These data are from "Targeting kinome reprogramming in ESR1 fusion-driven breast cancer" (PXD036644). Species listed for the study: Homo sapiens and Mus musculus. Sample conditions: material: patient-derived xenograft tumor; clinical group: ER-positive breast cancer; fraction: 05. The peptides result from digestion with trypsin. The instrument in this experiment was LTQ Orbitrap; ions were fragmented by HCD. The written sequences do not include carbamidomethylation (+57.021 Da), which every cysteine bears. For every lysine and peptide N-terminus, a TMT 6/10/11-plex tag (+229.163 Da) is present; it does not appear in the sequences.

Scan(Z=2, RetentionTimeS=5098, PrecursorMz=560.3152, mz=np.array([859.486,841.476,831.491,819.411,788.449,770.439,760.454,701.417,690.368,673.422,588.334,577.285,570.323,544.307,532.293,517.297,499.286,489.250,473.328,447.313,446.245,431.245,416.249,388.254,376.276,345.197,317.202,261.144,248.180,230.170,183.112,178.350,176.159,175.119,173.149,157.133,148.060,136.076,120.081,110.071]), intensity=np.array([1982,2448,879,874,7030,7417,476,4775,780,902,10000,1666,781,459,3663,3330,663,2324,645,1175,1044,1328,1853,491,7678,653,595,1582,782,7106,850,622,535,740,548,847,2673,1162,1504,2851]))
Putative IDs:
#1 WTAISALE: 0.99
Formula: C49[13C]4H83N10[15N]O15
Theoretical neutral mass: 1118.6175 Da
Error: -1.4 ppm
Matched intensity: 66%
Bond coverage: 7 of 7
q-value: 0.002
Observed mass: 1118.616 Da
Cleavage: one end was not made by the enzyme
What each peak is:
b3: 588.334
b5-H2O: 770.439
intact tag: 230.170
b5: 788.449
b4: 701.417
y5: 532.293
b2: 517.297
y1: 148.060
b6-H2O: 841.476
b6: 859.486
b1: 416.249
y2: 261.144
a4: 673.422
a6: 831.491
b3-H2O: 570.323
b2-H2O: 499.286
a1: 388.254
a5: 760.454